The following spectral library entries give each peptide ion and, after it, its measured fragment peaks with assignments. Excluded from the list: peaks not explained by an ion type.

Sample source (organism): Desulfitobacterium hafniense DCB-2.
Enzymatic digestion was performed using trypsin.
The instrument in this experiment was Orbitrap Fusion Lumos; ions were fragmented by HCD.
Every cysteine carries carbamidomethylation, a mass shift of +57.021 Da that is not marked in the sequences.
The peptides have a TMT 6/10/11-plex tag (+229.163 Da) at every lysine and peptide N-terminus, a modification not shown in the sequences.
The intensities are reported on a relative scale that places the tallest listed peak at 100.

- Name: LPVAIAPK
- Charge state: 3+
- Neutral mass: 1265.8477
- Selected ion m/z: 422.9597
m/z (Th)	Height %	Ion
157.135	5	int. AI-CO
169.135	3	int. PV-CO
185.130	2	int. AI
197.130	4	int. PV
230.173	43	intact tag
237.170	45	y2++
268.168	6	int. PVA
315.263	19	a1
343.258	85	b1
359.253	1	y1-NH3
376.280	69	y1
440.312	10	b2
473.334	100	y2
511.387	12	a3
526.362	1	y3-H2O
539.382	51	b3
544.372	11	y3
582.425	14	a4
610.420	89	b4
695.510	2	a5
723.505	8	b5
END
Est. probability: 99%

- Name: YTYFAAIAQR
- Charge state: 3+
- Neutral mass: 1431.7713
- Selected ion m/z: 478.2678
m/z (Th)	Height %	Ion
101.072	2	Q immonium
115.088	4	int. AA-CO
120.082	97	F immonium
136.077	32	Y immonium
143.083	2	int. AA
157.135	15	int. AI-CO
158.094	5	y1-NH3
175.120	31	y1
185.130	7	int. AI
191.119	5	int. FA-CO
200.105	11	int. AQ
219.115	4	int. FA
230.172	22	intact tag
244.155	2	y4++
256.168	6	int. AAI
286.153	15	y2-NH3
290.152	2	int. FAA
303.180	11	y2
357.191	13	y3-NH3
365.242	8	a1
374.218	66	y3
393.237	30	b1
466.290	11	a2
470.276	3	y4-NH3
476.275	13	b2-H2O
487.302	46	y4
494.285	76	b2
541.313	2	y5-NH3
558.340	58	y5
629.351	17	a3
629.378	32	y6
639.339	13	b3-H2O
657.350	100	b3
776.427	17	a4
804.419	50	b4
847.462	3	a5
875.456	22	b5
918.498	2	a6
946.494	7	b6
END
Est. probability: 99%

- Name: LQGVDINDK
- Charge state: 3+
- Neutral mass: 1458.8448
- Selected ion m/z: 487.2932
m/z (Th)	Height %	Ion
157.099	3	int. GV
201.125	22	int. DI-CO
202.084	1	int. ND-CO
215.105	3	int. VD
228.137	2	int. IN
229.121	2	int. DI
230.080	1	int. ND
230.173	47	intact tag
272.127	3	int. GVD
315.263	10	a1
343.258	28	b1
376.280	58	y1
400.187	1	int. QGVD
443.324	4	a2
471.319	37	b2
473.298	2	y2-H2O
491.309	37	y2
500.346	6	a3
511.314	7	b3-NH3
528.341	75	b3
587.342	2	y3-H2O
588.326	23	y3-NH3
599.415	14	a4
605.353	53	y3
610.383	4	b4-NH3
627.410	17	b4
701.412	3	y4-NH3
718.438	4	y4
725.412	2	b5-NH3
742.438	100	b5
816.440	4	y5-NH3
833.466	4	y5
855.524	2	b6
END
Est. probability: 99%

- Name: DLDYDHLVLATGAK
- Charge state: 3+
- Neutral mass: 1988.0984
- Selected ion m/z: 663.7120
m/z (Th)	Height %	Ion
110.072	43	H immonium
136.077	3	Y immonium
185.167	2	int. LV-CO
213.162	2	int. LV
223.157	1	int. HL-CO
225.100	3	int. DH-CO
230.172	14	intact tag
251.153	1	int. HL
253.096	1	int. DH
345.201	5	b1
376.280	15	y1
416.161	3	int. YDH
430.291	1	a2
447.318	5	y2
458.286	3	b2
485.732	3	b6-H2O++
494.737	47	b6++
504.340	15	y3
551.280	9	b7++
573.314	23	b3
587.378	1	y4-H2O
600.815	3	b8++
605.388	19	y4
658.416	2	y5-H2O
676.426	20	y5
708.384	1	a4
736.379	7	b4
771.501	2	y6-H2O
789.511	17	y6
851.407	100	b5
888.581	9	y7
960.472	2	a6
970.456	1	b6-H2O
988.467	7	b6
1001.666	1	y8
END
Est. probability: 99%

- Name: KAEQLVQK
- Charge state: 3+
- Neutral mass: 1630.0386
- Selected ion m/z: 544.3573
m/z (Th)	Height %	Ion
230.172	97	intact tag
294.221	11	b1++
329.740	10	b2++
376.280	49	y1
394.262	61	b3++
458.292	100	b4++
486.329	5	y2-H2O
487.313	14	y2-NH3
504.340	63	y2
514.835	59	b5++
538.687	17	parent-NH3+++
539.019	31	parent-NH3+++ M+1
564.370	24	b6++
587.435	8	b1
603.410	41	y3
628.400	8	b7++
716.496	16	y4
787.518	9	b3
844.554	9	y5
915.578	13	b4
973.604	5	y6
1028.664	10	b5
1044.637	7	y7
1127.733	7	b6
END
Est. probability: 99%

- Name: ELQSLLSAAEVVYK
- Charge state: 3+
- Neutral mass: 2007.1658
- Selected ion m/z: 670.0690
m/z (Th)	Height %	Ion
136.077	24	Y immonium
230.172	100	intact tag
376.279	90	y1
472.302	18	b2
539.344	98	y2
600.361	31	b3
638.413	58	y3
687.394	73	b4
737.483	26	y4
800.479	86	b5
913.564	30	b6
982.583	19	b7-H2O
1000.595	14	b7
END
Est. probability: 98%